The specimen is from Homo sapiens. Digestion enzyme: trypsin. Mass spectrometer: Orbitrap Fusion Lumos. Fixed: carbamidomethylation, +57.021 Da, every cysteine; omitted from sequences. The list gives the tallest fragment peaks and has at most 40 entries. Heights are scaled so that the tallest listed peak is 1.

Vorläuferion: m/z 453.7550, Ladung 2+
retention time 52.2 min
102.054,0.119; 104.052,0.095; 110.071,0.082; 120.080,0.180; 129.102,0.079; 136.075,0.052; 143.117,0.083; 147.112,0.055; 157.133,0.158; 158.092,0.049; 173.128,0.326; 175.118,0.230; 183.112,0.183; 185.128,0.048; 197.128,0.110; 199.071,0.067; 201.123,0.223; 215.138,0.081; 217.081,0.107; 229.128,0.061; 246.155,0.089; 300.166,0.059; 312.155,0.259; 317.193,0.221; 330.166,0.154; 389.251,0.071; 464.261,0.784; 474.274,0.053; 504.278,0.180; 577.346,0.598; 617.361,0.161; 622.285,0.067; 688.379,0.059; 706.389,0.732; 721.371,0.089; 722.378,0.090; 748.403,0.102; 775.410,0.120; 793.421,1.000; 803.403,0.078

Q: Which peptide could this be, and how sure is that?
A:
1) LSEIFAAR (prob. 99%)

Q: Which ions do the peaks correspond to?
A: 793.42 (y7), 464.26 (y4), 706.39 (y6), 577.35 (y5), 173.13 (a2), 312.16 (b3-H2O), 175.12 (y1), 201.12 (b2), 317.19 (y3), 183.11 (b2-H2O), 120.08 (imm. F), 330.17 (b3), 775.41 (y7-H2O), 102.05 (imm. E), 217.08 (internal SE), 246.16 (y2), 199.07 (internal SE-H2O), 229.13 (y2-NH3), 688.38 (y6-H2O), 300.17 (y3-NH3), 158.09 (y1-NH3)

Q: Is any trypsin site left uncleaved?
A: There are none.